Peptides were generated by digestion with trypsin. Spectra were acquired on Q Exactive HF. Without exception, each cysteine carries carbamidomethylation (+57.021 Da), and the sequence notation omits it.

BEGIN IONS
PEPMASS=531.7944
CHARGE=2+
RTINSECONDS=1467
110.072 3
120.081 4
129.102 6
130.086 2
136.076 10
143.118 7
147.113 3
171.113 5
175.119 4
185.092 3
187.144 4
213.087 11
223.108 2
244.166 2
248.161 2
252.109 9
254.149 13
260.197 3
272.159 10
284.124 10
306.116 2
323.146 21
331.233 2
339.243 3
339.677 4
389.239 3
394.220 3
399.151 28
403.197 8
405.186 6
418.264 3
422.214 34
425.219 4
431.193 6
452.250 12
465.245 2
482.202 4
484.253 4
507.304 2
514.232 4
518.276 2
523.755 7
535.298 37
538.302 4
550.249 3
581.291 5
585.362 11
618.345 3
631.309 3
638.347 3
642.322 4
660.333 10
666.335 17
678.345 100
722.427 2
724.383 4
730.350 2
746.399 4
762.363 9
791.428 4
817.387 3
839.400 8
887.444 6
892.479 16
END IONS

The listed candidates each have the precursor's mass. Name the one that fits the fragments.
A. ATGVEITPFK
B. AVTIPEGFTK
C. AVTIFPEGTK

The answer is B. b and y ions with a match: 1 for A, 10 for B and 8 for C.

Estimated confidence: 99%
Identified fragments:
120.081: immonium F
129.102: y1-H2O
130.086: y1-NH3
143.118: a2
147.113: y1
171.113: b2
244.166: a3
248.161: y2
254.149: b3-H2O
272.159: b3
284.124: int PEG
339.677: y6(2+)
431.193: int PEGF
452.250: y4
581.291: y5
660.333: y6-H2O
678.345: y6
791.428: y7
892.479: y8